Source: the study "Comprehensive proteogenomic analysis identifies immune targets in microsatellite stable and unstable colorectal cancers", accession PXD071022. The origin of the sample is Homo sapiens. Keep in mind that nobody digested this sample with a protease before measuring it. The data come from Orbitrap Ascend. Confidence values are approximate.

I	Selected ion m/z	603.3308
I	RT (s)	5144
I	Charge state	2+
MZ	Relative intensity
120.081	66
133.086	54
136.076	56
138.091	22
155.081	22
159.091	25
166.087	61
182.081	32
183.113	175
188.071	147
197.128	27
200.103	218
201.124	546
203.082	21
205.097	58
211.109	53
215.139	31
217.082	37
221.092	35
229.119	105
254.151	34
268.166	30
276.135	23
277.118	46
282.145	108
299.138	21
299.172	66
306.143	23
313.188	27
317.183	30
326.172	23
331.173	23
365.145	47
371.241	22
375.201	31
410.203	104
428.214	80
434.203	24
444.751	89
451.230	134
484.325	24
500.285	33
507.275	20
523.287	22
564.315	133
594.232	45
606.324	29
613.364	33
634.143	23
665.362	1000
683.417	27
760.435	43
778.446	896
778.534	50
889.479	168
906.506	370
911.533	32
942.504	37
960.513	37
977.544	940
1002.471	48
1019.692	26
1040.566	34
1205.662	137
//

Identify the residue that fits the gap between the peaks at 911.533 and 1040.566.
Taking the difference yields 129.033, in agreement with glutamate (E), residue mass 129.043.

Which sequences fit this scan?
EVAQITLREF
Probability correct: 99%
Alternative assignments: -

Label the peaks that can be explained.
Imm-F (120.081), y1 (166.087), IT-H2O internal (197.128), AQ internal (200.103), a2 (201.124), b2-H2O (211.109), IT internal (215.139), b2 (229.119), y2-H2O (277.118), b3-H2O (282.145), VAQ internal (299.172), AQI internal (313.188), TLR internal (371.241), b4-H2O (410.203), b4 (428.214), y3-NH3 (434.203), y7-H2O 2+ (444.751), y3 (451.230), ITLR internal (484.325), TLRE internal (500.285), b5-H2O (523.287), y4 (564.315), y5 (665.362), y6-H2O (760.435), y6 (778.446), y7-NH3 (889.479), y7 (906.506), b8 (911.533), y8-NH3 (960.513), y8 (977.544), b9 (1040.566), prec (1205.662)

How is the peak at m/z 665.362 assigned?
The ion observed at m/z 665.362 is y5. It represents the last 5 residues (TLREF), charge 1+.

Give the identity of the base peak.
m/z 665.362 is identified as y5, representing the last 5 residues (TLREF), charge 1+.